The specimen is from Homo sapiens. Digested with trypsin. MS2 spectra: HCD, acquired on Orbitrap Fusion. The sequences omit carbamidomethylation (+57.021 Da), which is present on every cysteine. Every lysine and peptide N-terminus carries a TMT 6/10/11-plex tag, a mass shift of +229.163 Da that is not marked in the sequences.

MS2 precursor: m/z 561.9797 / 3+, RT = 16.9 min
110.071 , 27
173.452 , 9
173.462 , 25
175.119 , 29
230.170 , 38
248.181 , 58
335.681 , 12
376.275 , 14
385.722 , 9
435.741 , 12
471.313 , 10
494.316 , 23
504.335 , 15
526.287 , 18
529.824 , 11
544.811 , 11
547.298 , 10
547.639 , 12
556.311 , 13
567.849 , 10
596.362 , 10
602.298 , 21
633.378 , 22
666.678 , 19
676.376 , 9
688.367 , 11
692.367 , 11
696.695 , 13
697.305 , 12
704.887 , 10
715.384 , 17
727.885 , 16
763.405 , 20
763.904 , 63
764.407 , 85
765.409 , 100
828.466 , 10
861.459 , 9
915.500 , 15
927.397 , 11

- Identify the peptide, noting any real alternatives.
  AKVTEFGCGTR
Certainty: 99%

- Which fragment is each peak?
  - y1, 175.12
- intact tag, 230.17
- b5^2+, 494.32
- b6^2+, 567.85
- b7^2+, 596.36
- b8^2+, 676.38
- y10^2+, 692.37
- y6, 697.31
- b9^2+, 704.89
- y8, 927.40
Probably co-isolated: EQDLLSHEQK, charge 3, m/z 562.31; its peaks: y1 376.28, y2 504.34, b3 602.30, y3 633.38, b4 715.38, b5 828.47, b6 915.50